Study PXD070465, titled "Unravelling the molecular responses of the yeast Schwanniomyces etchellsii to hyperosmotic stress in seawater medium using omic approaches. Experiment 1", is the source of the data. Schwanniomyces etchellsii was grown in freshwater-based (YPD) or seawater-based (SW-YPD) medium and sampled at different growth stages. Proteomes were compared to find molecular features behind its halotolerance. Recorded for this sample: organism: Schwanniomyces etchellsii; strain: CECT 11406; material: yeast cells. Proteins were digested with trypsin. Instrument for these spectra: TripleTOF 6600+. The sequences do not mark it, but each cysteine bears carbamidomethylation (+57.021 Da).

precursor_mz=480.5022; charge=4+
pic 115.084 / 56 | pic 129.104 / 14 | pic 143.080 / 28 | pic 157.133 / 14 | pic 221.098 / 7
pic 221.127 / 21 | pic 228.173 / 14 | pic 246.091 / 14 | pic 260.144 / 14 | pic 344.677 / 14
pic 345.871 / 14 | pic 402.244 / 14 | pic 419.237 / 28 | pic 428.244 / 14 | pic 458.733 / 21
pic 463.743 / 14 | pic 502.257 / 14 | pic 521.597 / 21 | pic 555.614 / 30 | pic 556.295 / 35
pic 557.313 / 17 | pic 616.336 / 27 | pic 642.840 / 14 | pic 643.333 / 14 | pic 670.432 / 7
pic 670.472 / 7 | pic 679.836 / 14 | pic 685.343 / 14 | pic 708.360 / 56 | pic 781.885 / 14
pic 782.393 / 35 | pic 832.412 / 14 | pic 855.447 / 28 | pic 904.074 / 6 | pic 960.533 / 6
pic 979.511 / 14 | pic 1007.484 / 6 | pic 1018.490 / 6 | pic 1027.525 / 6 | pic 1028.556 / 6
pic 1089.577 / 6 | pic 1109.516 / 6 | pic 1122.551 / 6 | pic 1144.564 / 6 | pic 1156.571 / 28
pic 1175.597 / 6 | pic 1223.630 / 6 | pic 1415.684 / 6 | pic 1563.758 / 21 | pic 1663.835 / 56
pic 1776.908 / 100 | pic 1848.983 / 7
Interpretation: AALTFMKETAGLEHPFR
Probability correct: 99%
Calculated mass: 1917.9771 Da
Intensity explained: 51%
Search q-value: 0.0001
Neutral mass: 1917.980 Da
Residues the ladder does not order: G11-L12, P15-R17
What each peak is:
y3 419.24
y4 556.30
y5 685.34
y7 855.45
y8^2+ 463.74
y9 1027.53
y10 1156.57
y11^2+ 642.84
y12 1415.68
y12^2+ 708.36
y13^2+ 781.89
y13^3+ 521.60
y14 1663.84
y14^2+ 832.41
y15 1776.91
b2 143.08
a3 228.17
MK internal 260.14